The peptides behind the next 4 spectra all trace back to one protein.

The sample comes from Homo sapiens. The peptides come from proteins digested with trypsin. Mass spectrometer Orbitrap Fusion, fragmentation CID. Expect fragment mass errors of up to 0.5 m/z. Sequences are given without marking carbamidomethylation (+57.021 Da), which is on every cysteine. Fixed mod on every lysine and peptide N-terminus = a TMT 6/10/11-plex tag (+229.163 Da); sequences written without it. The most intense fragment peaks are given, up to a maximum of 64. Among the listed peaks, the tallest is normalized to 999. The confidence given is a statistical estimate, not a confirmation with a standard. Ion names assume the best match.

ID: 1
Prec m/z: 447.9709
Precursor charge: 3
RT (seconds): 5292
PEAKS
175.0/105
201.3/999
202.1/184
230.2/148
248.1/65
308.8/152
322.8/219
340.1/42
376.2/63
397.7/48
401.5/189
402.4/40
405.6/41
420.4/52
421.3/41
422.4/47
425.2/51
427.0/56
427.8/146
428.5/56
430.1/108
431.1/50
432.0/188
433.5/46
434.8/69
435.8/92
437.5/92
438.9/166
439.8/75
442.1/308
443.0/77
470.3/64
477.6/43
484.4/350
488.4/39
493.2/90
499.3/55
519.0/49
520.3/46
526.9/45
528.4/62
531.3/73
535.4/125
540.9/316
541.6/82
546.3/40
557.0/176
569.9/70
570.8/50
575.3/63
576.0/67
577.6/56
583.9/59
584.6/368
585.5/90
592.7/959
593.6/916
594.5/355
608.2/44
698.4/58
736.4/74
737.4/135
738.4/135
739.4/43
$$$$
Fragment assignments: y1+ at 175.0 | y4+ at 488.4 | y6+ at 698.4 | y7++ at 528.4 | b2++ at 322.8 | b4++ at 427.8 | b5++ at 484.4 | b6++ at 540.9 | b7++ at 584.6 | p-H2O+++ at 442.1
Leading candidate: GKPLILSR 95%

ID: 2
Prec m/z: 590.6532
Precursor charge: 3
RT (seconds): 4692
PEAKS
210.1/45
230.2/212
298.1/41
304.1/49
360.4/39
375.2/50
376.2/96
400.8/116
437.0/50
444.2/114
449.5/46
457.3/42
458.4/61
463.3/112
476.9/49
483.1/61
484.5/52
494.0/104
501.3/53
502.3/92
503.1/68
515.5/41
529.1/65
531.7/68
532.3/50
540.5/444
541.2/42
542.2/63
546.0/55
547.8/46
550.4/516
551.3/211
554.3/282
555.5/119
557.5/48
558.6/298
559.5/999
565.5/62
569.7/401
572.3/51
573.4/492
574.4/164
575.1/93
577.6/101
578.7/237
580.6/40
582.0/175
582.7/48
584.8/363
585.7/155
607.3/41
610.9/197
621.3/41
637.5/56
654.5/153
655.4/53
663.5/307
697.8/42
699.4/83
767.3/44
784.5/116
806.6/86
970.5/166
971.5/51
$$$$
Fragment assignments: y1+ at 376.2 | y2+ at 463.3 | y3+ at 550.4 | y4+ at 663.5 | y5++ at 400.8 | y6++ at 458.4 | y7++ at 494.0 | y8++ at 558.6 | b2+ at 444.2 | b5+ at 784.5 | b7+ at 970.5 | b8++ at 554.3 | b9++ at 610.9 | b10++ at 654.5 | y3-H2O+ at 532.3 | b3-H2O+ at 540.5 | p-H2O+++ at 584.8 | y3+ iso1 at 551.3 | b7+ iso1 at 971.5
Leading candidate: VDNPEADHLSSK 99%

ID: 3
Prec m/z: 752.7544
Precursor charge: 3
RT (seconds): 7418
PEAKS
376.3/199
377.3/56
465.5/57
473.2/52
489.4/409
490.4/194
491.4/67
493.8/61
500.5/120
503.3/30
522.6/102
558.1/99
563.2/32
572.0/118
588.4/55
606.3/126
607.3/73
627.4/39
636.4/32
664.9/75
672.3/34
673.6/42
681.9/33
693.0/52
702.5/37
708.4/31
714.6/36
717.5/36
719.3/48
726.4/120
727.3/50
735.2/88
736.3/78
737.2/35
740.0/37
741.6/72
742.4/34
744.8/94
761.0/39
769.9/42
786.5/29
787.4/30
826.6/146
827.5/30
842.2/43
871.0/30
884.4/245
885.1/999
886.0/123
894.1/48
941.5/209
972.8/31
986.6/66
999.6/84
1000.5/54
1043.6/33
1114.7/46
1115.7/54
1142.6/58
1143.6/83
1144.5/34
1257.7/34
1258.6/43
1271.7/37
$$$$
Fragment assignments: y1+ at 376.3 | y2+ at 489.4 | y3+ at 588.4 | y4+ at 702.5 | y7+ at 999.6 | y7++ at 500.5 | y8+ at 1114.7 | y8++ at 558.1 | b5+ at 786.5 | b8+ at 1043.6 | b8++ at 522.6 | b9+ at 1142.6 | b9++ at 572.0 | b10+ at 1257.7 | b15++ at 884.4 | y1+ iso1 at 377.3 | y7+ iso1 at 1000.5
Leading candidate: VLQSEGEAVDPEANVIK 99%

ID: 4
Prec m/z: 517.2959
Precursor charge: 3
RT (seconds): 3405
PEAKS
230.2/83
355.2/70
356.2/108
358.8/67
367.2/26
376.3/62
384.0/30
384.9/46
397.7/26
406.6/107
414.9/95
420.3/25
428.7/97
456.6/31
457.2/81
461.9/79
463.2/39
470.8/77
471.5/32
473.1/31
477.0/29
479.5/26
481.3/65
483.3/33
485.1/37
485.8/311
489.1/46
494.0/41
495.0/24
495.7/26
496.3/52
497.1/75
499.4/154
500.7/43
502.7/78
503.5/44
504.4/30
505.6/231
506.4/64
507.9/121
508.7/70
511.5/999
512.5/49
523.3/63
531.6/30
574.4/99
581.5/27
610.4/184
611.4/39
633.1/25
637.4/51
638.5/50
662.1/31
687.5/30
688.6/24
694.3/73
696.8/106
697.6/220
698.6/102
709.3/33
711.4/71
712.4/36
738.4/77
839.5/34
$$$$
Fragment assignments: y1+ at 376.3 | y2+ at 523.3 | y4+ at 738.4 | y5+ at 839.5 | b4+ at 574.4 | b5+ at 711.4 | b5++ at 356.2 | b6++ at 406.6 | y3+ or y9++ at 610.4 | p-H2O+++ at 511.5 | b5+ iso1 at 712.4
Leading candidate: TTAAHTQSFK 99%

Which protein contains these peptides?
MAX gene-associated protein (MGA, Q8IWI9).